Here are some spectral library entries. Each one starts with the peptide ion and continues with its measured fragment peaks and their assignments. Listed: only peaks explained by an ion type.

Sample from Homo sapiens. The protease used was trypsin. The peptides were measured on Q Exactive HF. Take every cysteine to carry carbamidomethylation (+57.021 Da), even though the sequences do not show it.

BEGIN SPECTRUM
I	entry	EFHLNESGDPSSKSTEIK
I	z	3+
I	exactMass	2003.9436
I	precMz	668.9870
mass	Intensity	Ion
102.056	0.141	a(1)
110.072	0.570	immonium H
129.102	0.765	y(1)-18
130.086	0.416	y(1)-17
147.112	0.664	y(1)
157.097	0.092	internal-PS-28
185.092	0.081	internal-PS
223.156	0.087	internal-HL-28
228.135	0.064	internal-LN
249.121	0.077	a(2)
251.150	0.235	internal-HL
260.197	0.519	y(2)
396.165	0.513	b(3)-18
414.176	0.631	b(3)
488.768	1.000	y(9)^2+
527.262	0.125	b(4)
577.319	0.138	y(5)
623.289	0.102	b(5)-18
705.403	0.134	y(6)
753.314	0.306	b(6)-17
792.441	0.137	y(7)
879.473	0.293	y(8)
976.523	0.312	y(9)
1011.412	0.140	b(9)-18
1029.417	0.376	b(9)
END SPECTRUM
Reliability: 0.99